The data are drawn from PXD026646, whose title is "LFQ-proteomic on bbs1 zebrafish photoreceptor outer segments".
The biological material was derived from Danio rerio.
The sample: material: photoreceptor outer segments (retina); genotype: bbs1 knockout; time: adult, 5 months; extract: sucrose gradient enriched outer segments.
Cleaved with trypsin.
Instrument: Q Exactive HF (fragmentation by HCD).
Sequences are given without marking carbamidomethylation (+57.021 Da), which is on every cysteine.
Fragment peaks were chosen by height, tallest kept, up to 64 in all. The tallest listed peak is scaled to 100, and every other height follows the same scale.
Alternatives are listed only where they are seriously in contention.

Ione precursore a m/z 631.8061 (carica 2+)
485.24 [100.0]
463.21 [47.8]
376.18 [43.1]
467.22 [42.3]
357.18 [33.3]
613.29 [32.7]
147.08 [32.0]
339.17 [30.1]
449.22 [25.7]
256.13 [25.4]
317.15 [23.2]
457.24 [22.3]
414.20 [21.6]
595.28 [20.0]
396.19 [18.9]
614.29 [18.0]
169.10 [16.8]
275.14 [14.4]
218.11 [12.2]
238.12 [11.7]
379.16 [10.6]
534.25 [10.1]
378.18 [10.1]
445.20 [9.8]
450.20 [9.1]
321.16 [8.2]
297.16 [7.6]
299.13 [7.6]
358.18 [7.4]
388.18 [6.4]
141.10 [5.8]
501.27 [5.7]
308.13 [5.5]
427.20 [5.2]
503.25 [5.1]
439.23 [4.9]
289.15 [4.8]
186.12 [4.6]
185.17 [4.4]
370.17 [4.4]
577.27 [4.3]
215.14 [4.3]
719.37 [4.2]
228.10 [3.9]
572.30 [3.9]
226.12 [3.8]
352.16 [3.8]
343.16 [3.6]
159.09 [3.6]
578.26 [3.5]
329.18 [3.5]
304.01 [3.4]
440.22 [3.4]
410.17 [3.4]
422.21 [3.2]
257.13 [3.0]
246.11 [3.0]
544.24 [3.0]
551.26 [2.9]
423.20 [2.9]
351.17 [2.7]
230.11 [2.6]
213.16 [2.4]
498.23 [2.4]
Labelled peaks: 501.27: y5 | 572.30: y6 | 719.37: y7 | 544.24: b4 | 215.14: a2 | 159.09: immonium W
Top hit: EIDWFAPAGEK
Confidence: 90%
Not ruled out: none close
Modifications: none
Elemental formula: C59H83N13O18
Monoisotopic mass: 1261.5979 Da
Intensity explained: 3%
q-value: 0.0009
From protein: Neural cell adhesion molecule 1b isoform X1 (ncam1b, A0A8M3B0V3)
Position in protein: 49-59
Precursor neutral mass: 1261.598 Da
Order not shown by the fragments: E1-W4, P7-K11